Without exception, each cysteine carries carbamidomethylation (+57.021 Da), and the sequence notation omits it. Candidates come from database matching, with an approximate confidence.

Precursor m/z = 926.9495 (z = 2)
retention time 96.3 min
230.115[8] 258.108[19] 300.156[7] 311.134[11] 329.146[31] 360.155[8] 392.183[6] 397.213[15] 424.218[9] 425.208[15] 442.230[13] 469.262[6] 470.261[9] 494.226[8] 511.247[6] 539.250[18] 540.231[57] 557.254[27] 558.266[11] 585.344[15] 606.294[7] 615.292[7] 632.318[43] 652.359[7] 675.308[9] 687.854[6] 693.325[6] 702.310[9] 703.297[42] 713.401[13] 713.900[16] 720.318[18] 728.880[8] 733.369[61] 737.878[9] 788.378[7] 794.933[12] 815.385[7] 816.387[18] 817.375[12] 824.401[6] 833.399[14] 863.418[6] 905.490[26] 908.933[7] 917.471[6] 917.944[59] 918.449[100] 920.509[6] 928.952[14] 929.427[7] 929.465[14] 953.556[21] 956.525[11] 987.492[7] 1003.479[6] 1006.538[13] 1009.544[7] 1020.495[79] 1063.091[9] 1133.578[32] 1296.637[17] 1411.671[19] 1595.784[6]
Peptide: QEALDYLTWTYFFR
Est. probability: 99%
Close rivals: none
Modifications: none
Chemical formula: C90H121N19O24
Theoretical neutral mass: 1851.8832 Da
Precursor mass error: +0.7 ppm
Share of listed intensity explained: 69%
Backbone bonds with an ion: 9 of 13
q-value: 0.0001
Measured neutral mass: 1851.884 Da
Residues the ladder does not order: Q1-E2, T8-W9, F12-R14
Matched peaks:
ion	m/z
parent-NH3++	918.45
y7	1020.50
y5	733.37
parent-H2O++	917.94
b5-NH3	540.23
y4	632.32
b6-NH3	703.30
y8	1133.58
b3	329.15
b5	557.25
b2	258.11
y10	1411.67
b5-H2O	539.25
b7-NH3	816.39
b6	720.32
y9	1296.64
b4-NH3	425.21
b7	833.40
b4	442.23
b3-H2O	311.13
b4-H2O	424.22
b6-H2O	702.31
a2	230.12
int. ALD	300.16
b7-H2O	815.39
y4-NH3	615.29
y7-NH3	1003.48
int. LDY	392.18
y12	1595.78
y3	469.26

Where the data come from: Origin (species): Adineta vaga. Soluble protein extraction by Dounce lysis, dialysis, FASP tryptic digestion, nanoUHPLC (C18 25 cm) on timsTOF Pro (Bruker) nanoLC-MS/MS. Sample details: material: whole animal soluble protein extract. The peptides result from digestion with trypsin. MS/MS acquired on timsTOF Pro.